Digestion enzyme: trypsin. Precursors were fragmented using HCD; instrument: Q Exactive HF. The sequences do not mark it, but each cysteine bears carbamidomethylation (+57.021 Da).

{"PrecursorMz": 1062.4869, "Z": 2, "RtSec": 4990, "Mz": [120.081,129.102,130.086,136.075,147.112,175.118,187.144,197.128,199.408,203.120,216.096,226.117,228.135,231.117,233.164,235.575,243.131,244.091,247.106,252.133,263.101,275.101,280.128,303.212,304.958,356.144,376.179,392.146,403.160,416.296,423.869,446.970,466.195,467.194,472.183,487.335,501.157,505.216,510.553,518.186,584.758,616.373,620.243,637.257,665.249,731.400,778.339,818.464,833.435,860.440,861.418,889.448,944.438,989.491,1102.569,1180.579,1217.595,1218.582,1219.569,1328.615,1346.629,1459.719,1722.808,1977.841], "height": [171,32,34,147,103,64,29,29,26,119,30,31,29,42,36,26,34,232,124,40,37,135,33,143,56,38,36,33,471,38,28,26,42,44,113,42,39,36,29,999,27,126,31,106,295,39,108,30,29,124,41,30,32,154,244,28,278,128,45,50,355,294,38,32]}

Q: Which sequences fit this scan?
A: [-17.0265]-QYQDFLEDLEEDEAIRK
How sure: almost certain, 99%

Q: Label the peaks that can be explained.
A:
120.081: imm. F
129.102: y1-H2O+
130.086: y1-NH3+
136.075: imm. Y
147.112: y1+
216.096: internal-QD-CO
243.131: internal-LE
244.091: internal-QD
247.106: a2+
263.101: internal-DF
275.101: b2+
303.212: y2+
403.160: b3+
416.296: y3+
487.335: y4+
501.157: b4-NH3+
518.186: b4+
616.373: y5+
637.257: a5+
665.249: b5+
731.400: y6+
778.339: b6+
860.440: y7+
861.418: y14++
989.491: y8+
1102.569: y9+
1217.595: y10+
1328.615: y11-H2O+
1346.629: y11+
1459.719: y12+
1977.841: b16+

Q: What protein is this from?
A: 60S ribosomal export protein NMD3 (Nmd3, Q99L48), residues 438 to 454.

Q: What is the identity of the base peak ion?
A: The ion b4+ accounts for m/z 518.186: the first 4 residues (QYQD), charge 1+.